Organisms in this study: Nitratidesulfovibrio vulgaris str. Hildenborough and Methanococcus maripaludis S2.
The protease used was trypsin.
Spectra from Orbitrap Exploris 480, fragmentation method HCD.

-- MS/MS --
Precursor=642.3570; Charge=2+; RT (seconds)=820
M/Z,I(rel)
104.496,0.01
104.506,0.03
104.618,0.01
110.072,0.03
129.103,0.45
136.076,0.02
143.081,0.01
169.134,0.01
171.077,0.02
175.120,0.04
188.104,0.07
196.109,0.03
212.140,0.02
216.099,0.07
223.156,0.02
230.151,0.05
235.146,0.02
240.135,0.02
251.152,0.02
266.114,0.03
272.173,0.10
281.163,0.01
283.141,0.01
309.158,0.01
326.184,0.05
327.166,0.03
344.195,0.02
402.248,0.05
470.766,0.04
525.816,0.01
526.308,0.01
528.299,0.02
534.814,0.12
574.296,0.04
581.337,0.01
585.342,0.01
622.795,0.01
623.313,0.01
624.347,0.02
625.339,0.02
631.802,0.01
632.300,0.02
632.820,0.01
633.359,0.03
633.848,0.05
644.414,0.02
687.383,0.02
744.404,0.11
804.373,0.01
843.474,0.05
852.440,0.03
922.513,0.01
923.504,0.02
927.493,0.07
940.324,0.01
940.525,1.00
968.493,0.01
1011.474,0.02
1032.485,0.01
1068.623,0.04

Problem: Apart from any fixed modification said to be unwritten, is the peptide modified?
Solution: No, there is none to report.

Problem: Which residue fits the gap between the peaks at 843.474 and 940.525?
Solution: The residue mass of proline (P) is 97.053, which matches the gap of 97.051.

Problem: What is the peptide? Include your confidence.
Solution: NTKPVGIGDNLR
Conf.: fairly high

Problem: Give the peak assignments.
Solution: 175.120 y1; 402.248 y3; 574.296 y5; 687.383 y6; 744.404 y7; 843.474 y8; 940.525 y9; 470.766 y9++; 1068.623 y10; 534.814 y10++; 585.342 y11++; 216.099 b2; 344.195 b3; 922.513 y9-H2O; 923.504 y9-NH3; 326.184 b3-H2O; 327.166 b3-NH3; 188.104 a2; 633.359 parent-H2O++; 633.848 parent-NH3++; 212.140 int. TK-H2O; 230.151 int. TK

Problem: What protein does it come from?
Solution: Phosphomethylpyrimidine synthase (thiC, P61428, Methanococcus maripaludis), residues 48 to 59.

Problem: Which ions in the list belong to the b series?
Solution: b2 and b3.